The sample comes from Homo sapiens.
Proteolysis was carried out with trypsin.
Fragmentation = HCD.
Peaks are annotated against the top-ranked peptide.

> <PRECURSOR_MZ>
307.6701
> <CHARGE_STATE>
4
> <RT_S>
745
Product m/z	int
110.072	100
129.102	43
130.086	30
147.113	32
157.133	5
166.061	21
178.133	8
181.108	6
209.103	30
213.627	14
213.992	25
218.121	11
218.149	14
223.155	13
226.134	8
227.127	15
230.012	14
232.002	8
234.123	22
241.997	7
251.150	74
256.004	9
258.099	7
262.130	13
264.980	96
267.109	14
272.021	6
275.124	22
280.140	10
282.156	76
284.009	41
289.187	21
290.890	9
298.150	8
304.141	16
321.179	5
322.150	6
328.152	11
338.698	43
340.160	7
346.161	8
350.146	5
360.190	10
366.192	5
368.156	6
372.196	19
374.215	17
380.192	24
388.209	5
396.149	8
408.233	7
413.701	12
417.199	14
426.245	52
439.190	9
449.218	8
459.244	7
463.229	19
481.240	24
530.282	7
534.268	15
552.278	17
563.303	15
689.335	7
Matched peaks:
147.113,y_1 +K
218.149,y_2 +A
289.187,y_3 +A
426.245,y_4 +H
213.627,y_4++
563.303,y_5 +H
282.156,y_5++
338.698,y_6++ +L
226.134,y_6+++
374.215,y_7++ +A
372.196,y_10+++ +HET
251.150,b_2 +LH
380.192,b_3 +E
481.240,b_4 +T
552.278,b_5 +A
129.102,y_1-H2O
130.086,y_1-NH3
408.233,y_4-H2O
463.229,b_4-H2O
534.268,b_5-H2O
223.155,a_2
181.108,HA-CO internal
209.103,HA internal
267.109,HE internal
275.124,HH internal
280.140,HAA internal
346.161,HHA internal
350.146,HET-H2O internal
368.156,HET internal
388.209,LHH internal
417.199,HHAA internal
439.190,HETA internal
459.244,ALHH internal
110.072,immonium H
Peptide candidates:
- LHETALHHAAK, high
Error: -0.6 ppm; Explained intensity: 65%; Bonds covered: 10 of 10; Measured neutral mass: 1226.651 Da; Order taken from the database: none